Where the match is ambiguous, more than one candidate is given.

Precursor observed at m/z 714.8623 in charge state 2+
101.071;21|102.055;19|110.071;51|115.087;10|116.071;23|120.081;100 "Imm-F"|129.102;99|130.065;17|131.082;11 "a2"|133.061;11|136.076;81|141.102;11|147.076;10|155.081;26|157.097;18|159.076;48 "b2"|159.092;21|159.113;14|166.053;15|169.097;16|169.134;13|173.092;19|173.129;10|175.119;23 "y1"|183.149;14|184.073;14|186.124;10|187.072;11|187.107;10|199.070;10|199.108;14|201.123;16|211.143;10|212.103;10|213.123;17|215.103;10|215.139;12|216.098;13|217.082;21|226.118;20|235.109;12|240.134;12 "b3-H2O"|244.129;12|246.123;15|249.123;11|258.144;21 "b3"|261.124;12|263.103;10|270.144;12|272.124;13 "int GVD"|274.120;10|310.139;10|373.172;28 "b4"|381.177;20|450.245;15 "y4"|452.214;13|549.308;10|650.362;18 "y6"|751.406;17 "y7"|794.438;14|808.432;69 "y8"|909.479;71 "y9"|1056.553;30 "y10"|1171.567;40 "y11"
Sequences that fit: {"TGVDFTGTTVGFAR": "99%"}
Molecular formula: C63H97N17O21; Taxon: Homo sapiens; Precursor neutral mass: 1427.710 Da

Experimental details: Sample organism: Homo sapiens. Peptide fragmentation: HCD.